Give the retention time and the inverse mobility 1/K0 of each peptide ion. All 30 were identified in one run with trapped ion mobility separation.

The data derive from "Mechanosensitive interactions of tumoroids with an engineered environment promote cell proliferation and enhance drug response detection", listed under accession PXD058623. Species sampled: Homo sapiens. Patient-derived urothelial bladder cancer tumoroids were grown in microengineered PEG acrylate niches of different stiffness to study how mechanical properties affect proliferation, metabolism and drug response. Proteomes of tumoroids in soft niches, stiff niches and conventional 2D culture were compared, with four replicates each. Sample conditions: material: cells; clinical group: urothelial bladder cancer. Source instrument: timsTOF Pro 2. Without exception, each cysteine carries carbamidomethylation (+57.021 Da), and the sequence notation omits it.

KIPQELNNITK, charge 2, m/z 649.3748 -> 1/K0 0.923, RT 16.9 min
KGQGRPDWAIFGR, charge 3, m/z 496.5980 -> 1/K0 0.804, RT 24.0 min
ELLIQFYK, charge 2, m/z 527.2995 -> 1/K0 0.851, RT 34.5 min
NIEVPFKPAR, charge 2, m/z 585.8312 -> 1/K0 0.870, RT 21.4 min
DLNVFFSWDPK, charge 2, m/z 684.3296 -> 1/K0 0.957, RT 41.9 min
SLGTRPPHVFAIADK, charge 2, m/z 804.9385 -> 1/K0 1.079, RT 20.6 min
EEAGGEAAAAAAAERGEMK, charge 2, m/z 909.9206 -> 1/K0 1.203, RT 15.6 min
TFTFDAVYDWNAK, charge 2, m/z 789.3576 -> 1/K0 0.999, RT 37.0 min
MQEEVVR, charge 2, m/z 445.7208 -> 1/K0 0.776, RT 9.7 min
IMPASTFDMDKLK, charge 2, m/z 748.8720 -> 1/K0 1.033, RT 27.6 min
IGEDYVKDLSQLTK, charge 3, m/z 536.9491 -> 1/K0 0.809, RT 32.4 min
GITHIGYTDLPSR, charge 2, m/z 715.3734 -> 1/K0 0.991, RT 20.7 min
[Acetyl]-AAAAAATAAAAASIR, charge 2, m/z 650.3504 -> 1/K0 1.009, RT 36.5 min
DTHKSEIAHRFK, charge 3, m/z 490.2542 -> 1/K0 0.769, RT 6.5 min
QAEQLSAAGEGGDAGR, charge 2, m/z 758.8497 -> 1/K0 0.939, RT 10.0 min
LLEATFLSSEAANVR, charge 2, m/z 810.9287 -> 1/K0 1.102, RT 33.8 min
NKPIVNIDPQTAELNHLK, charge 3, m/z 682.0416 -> 1/K0 0.916, RT 24.3 min
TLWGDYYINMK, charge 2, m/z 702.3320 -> 1/K0 0.979, RT 35.1 min
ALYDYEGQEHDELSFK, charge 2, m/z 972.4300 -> 1/K0 1.131, RT 26.7 min
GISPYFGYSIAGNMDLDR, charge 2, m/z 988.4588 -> 1/K0 1.125, RT 37.5 min
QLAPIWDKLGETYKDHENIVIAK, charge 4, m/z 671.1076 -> 1/K0 0.900, RT 32.7 min
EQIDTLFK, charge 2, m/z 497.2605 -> 1/K0 0.821, RT 27.4 min
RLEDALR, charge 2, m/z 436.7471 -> 1/K0 0.772, RT 11.3 min
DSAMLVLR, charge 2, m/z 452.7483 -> 1/K0 0.783, RT 27.0 min
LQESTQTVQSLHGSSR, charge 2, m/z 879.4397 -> 1/K0 1.107, RT 10.9 min
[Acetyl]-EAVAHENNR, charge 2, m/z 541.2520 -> 1/K0 0.859, RT 10.9 min
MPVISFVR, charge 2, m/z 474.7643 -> 1/K0 0.792, RT 32.5 min
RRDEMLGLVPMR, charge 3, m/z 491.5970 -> 1/K0 0.778, RT 25.9 min
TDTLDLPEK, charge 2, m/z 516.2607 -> 1/K0 0.807, RT 18.8 min
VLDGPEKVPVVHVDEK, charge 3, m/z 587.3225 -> 1/K0 0.849, RT 19.0 min